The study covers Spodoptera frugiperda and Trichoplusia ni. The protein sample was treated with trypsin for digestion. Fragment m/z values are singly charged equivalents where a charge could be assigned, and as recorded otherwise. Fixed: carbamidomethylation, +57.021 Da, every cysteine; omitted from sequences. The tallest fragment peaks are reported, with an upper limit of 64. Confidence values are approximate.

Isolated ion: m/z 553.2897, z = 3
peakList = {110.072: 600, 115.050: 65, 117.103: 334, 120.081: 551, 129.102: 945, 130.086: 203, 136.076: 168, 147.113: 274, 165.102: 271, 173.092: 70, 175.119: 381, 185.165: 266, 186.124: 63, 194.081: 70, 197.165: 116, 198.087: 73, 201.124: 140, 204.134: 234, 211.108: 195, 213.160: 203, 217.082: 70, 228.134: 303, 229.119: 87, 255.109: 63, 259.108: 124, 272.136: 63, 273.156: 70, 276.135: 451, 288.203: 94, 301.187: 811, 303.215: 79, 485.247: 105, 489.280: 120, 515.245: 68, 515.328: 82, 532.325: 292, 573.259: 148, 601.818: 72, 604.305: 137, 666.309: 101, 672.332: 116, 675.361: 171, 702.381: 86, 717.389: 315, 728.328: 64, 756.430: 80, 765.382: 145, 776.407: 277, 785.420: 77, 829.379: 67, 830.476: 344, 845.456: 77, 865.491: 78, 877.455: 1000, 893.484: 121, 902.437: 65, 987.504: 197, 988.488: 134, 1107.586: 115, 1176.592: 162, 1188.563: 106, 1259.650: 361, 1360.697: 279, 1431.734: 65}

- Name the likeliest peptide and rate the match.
  KLDITNAHVDSYPGK, secure, 99%

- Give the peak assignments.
  y_1-H2O = 129.102 | y_3 = 301.187 | H immonium = 110.072 | y_1 = 147.113 | y_2 = 204.134 | y_1-NH3 = 130.086 | Y immonium = 136.076 | b_11-H2O = 1176.592 | y_7 = 765.382 | b_8 = 893.484 | b_10 = 1107.586 | y_11 = 1188.563 | y_6 = 666.309 | b_7 = 756.430 | a_8 = 865.491 | y_8 = 902.437 | y_2-H2O = 186.124

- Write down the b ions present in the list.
  b7, b8 and b10.

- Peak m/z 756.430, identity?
  m/z 756.430 is due to b_7, that is, the first 7 residues (KLDITNA), charge 1+.